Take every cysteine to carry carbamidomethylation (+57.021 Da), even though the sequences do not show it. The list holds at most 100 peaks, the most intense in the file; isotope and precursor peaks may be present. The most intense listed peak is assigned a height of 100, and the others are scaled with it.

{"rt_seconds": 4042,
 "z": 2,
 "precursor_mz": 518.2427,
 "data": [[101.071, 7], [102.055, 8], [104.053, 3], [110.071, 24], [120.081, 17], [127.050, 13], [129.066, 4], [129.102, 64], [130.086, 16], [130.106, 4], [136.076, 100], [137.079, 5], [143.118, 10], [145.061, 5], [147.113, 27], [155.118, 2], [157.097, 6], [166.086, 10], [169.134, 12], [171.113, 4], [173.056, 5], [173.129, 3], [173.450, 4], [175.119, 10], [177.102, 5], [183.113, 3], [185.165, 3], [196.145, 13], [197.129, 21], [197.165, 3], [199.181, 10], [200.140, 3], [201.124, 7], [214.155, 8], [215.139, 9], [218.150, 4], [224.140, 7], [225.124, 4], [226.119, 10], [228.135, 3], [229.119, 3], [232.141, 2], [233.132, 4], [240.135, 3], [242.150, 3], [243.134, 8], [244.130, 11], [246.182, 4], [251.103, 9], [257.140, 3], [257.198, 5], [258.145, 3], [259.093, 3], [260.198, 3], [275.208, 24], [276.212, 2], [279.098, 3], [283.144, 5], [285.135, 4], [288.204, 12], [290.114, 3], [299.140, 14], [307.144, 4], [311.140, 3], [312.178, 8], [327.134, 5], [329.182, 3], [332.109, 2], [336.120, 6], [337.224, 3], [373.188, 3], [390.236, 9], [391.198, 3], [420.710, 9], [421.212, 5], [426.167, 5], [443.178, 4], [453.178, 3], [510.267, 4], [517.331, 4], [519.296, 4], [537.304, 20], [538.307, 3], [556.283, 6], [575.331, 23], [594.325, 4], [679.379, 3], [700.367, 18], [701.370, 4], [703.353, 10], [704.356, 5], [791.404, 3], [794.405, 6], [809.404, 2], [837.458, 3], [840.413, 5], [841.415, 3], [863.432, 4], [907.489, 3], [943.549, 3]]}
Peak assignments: y1 147.113 | y2 275.208 | y3 390.236 | y4 537.304 | y5 700.367 | y6 863.432 | b2 173.056 | b3 336.120 | y1-H2O 129.102 | y1-NH3 130.086 | y2-H2O 257.198 | y4-H2O 519.296 | a2 145.061 | FDK internal 391.198 | YFD internal 426.167 | imm(F) 120.081 | imm(Y) 136.076 | y1-H2O isotope 130.106 | imm(Y) isotope 137.079 | y2 isotope 276.212 | y4 isotope 538.307 | y5 isotope 701.370
Proposed sequence: GDYYFDKK [99%]
Modifications: none | Theoretical neutral mass: 1034.4709 Da | Error: -0.1 ppm | Explained intensity: 43% | Bonds covered: 6 of 7 | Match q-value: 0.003 | Organism: Fusobacterium nucleatum | Residues the ladder does not order: G1-D2

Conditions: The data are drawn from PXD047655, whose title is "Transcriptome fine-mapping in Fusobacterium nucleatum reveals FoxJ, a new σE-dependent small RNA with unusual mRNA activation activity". The sample was prepared from Fusobacterium nucleatum subsp. nucleatum ATCC 23726. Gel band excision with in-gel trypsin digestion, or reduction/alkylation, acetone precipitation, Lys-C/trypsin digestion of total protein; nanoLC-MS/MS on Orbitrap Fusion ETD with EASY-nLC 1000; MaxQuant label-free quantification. Recorded for this sample: strain: ATCC 23726; material: cells; genome: NZ_CP028109.1. enzyme=trypsin. Fragmentation was carried out by HCD, with Orbitrap Fusion as the instrument.